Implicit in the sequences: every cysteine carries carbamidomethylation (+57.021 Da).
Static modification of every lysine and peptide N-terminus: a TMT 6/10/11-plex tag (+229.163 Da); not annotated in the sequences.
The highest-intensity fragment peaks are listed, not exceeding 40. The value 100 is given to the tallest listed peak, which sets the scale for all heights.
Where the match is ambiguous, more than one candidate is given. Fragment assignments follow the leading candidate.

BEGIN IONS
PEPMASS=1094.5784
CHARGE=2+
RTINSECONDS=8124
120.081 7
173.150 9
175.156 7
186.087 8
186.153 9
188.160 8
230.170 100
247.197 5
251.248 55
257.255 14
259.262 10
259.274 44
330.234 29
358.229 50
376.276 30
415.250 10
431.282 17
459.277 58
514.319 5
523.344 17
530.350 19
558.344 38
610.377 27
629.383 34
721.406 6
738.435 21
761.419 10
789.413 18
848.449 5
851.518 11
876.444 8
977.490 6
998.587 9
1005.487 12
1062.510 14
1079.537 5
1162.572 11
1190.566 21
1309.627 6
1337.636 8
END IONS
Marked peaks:
376.276 → y1
523.344 → y2
610.377 → y3
738.435 → y4
851.518 → y5
998.587 → y6
358.229 → b1
459.277 → b2
558.344 → b3
629.383 → b4
789.413 → b5
876.444 → b6
1005.487 → b7
1062.510 → b8
1190.566 → b9
1337.636 → b10
721.406 → y4-NH3
330.234 → a1
431.282 → a2
530.350 → a3
761.419 → a5
848.449 → a6
977.490 → a7
1162.572 → a9
186.087 → int. GQ
120.081 → F immonium
230.170 → tag ion
Proposed peptide: QTVACSEGQFLQSFK
Match probability: 99%
PTMs: only the fixed ones; Molecular formula: C91[13C]8H156N22[15N]2O29S; Theoretical neutral mass: 2187.1400 Da; Mass error: +1.0 ppm; Matched intensity: 76%; Cleavages seen: 14 of 14; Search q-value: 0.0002; Protein: Uncharacterized protein (MGAL_10B069471, A0A8B6C1E0); Organism: Mytilus galloprovincialis; Measured neutral mass: 2187.142 Da; Residues the ladder does not order: none

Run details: The analysed material came from Mytilus galloprovincialis. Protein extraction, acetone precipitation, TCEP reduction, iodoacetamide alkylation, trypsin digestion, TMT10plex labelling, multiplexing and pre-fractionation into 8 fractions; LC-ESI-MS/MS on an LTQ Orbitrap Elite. The sample: material: oocytes; multiplexed conditions: seawater control, DMSO 1.5 M, ethylene glycol 1.5 M, each cryoprotectant with flash freezing or monitored slow freezing; fraction: 6. The digestion used trypsin. Tandem mass spectra were obtained on LTQ Orbitrap Elite.